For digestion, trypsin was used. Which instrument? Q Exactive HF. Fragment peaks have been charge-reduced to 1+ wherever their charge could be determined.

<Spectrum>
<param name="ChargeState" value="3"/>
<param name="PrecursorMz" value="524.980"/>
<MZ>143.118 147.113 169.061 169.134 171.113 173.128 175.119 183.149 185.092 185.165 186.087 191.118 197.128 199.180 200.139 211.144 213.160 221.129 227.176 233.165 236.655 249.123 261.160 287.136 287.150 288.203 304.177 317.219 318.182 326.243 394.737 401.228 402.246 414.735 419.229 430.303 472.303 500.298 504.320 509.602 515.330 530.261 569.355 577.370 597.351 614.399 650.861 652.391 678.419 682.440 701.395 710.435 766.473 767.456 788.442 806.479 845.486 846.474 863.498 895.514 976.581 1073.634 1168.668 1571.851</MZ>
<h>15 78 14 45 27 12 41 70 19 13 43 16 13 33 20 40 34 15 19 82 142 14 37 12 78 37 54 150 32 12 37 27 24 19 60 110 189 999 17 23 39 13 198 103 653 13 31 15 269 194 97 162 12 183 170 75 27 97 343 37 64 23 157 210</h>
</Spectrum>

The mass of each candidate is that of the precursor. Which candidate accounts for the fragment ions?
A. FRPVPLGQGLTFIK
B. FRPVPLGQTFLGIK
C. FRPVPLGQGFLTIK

B

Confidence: 99%
Peak annotations:
b4: 500.298
b5: 597.351
y8: 863.498
y6: 678.419
a5: 569.355
a6: 682.440
a4: 472.303
b7: 767.456
b6: 710.435
y3: 317.219
y4: 430.303
y5: 577.370
y8-NH3: 846.474
FL-CO internal: 233.165
b2-NH3: 287.150
y1: 147.113
y7: 806.479
PL-CO internal: 183.149
y9: 976.581
TFLG internal: 419.229
b2: 304.177
PV-CO internal: 169.134
GQ internal: 186.087
PL internal: 211.144
y7-H2O++: 394.737
b8: 895.514
FL internal: 261.160
FLG internal: 318.182
LG internal: 171.113
y8-H2O: 845.486
b3: 401.228
y10: 1073.634
LG-CO internal: 143.118
TF-CO internal: 221.129
TF internal: 249.123
PV internal: 197.128
GQT internal: 287.136